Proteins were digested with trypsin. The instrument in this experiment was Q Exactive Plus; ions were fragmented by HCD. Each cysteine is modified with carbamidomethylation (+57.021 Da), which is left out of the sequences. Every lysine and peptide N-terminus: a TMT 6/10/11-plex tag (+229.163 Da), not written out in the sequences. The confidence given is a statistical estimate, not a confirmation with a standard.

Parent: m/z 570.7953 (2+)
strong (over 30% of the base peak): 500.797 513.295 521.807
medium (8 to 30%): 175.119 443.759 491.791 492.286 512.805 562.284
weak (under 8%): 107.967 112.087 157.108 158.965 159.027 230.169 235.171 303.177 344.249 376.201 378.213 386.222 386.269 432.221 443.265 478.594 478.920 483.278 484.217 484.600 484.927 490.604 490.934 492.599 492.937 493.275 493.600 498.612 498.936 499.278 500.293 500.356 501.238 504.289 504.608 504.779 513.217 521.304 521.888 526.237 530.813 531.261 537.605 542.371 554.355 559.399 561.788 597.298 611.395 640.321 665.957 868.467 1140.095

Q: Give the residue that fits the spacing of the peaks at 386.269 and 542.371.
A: Delta = 156.102; match: arginine (R) (residue mass 156.101).

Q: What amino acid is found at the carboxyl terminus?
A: Arginine, i.e. R.

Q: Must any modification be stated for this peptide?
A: Yes, it has phosphorylation on S3.

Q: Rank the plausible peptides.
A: RRS(+79.97)EGAR
Certainty: 98%

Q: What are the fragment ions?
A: {"521.807": "parent-H3PO4 2+", "562.284": "parent-NH3 2+", "175.119": "y1", "157.108": "y1-H2O", "112.087": "immonium R-NH3", "432.221": "y4", "303.177": "y3", "561.788": "parent-H2O 2+", "501.238": "y5-H3PO4", "386.269": "b1", "542.371": "b2", "611.395": "b3-H3PO4", "230.169": "cleaved tag"}